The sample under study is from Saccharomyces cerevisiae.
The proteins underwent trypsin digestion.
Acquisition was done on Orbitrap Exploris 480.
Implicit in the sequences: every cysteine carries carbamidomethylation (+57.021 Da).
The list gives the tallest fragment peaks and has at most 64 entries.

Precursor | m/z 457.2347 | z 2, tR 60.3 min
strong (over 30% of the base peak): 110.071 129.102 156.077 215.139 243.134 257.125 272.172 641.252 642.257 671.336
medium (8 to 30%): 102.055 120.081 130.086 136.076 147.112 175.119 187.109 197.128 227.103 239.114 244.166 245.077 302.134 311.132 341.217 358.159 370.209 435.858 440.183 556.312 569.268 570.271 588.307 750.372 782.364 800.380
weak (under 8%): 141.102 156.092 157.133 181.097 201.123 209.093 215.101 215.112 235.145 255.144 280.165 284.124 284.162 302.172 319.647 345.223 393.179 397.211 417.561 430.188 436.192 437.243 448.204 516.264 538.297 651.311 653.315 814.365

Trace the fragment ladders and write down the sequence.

Precursor m/z 457.2347 at 2+ works out to 912.455 Da neutral mass.

y series read C-terminus first; origin at water plus a proton (19.018):
y1 156.077: +137.059 = H
y2 257.125: +101.048 = T
y3 370.209: +113.084 = L/I
y5 556.312: +186.103 = a gap (could be S + V, in either order)
y6 671.336: +115.024 = D
y7 800.380: +129.044 = E
MH+ minus the last y ion: 113.08 = L/I

The b-ion series, read from the N-terminus, with a start of 1.007 (one proton):
b2 243.134: +242.127 = a gap (could be E + L/I, or K + N, in either order)
b3 358.159: +115.025 = D

Putting the steps together: LED{186.103}LTH. This is not a full sequence. Read L as L or I.

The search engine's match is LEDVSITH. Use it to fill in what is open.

VS weighs 186.100, for the gap of 186.103.
The whole peptide comes to 912.455 Da, against 912.455 measured.

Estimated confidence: 0.99
Fragment ions:
E immonium: 102.055
H immonium: 110.071
y1: 156.077
int(VS): 187.109
int(SI): 201.123
int(DV): 215.101
a2: 215.139
y2-H2O: 239.114
b2: 243.134
int(ED): 245.077
y2: 257.125
int(DVS-H2O): 284.124
int(SIT-H2O): 284.162
int(DVS): 302.134
int(SIT): 302.172
b3: 358.159
y3: 370.209
y5-H2O: 538.297
y5: 556.312
y6: 671.336
y7-H2O: 782.364
y7: 800.380